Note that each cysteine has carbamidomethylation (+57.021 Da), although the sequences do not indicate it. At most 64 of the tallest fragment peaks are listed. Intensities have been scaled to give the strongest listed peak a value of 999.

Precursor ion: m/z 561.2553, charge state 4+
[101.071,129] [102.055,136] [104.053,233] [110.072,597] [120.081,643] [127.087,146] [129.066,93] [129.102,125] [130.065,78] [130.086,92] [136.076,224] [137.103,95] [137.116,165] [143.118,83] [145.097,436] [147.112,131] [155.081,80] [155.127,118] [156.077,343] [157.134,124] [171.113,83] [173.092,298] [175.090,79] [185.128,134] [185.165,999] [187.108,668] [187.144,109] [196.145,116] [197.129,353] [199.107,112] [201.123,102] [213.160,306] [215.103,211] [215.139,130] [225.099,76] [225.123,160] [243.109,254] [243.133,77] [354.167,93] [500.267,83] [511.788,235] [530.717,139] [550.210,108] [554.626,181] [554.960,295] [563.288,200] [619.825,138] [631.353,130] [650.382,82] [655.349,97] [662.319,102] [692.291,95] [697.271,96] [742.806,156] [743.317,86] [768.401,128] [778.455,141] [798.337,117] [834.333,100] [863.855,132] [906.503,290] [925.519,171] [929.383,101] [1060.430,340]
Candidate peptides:
  VLTAMNQTWHPEHFFCSH	99%
Elemental formula: C101H140N28O27S2; Calculated mass: 2240.9884 Da; Source protein: Leupaxin (LPXN, O60711); Location: 222-239; Order taken from the database: V1-L2, T3-A4, N6-Q7, W9-H10, P11-E12, F15-C16
Peak annotations: immonium Q (101.071), immonium E (102.055), immonium M (104.053), immonium H (110.072), immonium F (120.081), y1 (156.077), a2 (185.165), b2 (213.160), y2-H2O (225.099), y2 (243.109), y8²⁺ (530.717), y4 (550.210), y10²⁺ (692.291), y5 (697.271), y11²⁺ (742.806), y12-NH3²⁺ (798.337), y6 (834.333), y13²⁺ (863.855), y14²⁺ (929.383), y8 (1060.430)

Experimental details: The sample was taken from Homo sapiens. Fragmentation method: HCD.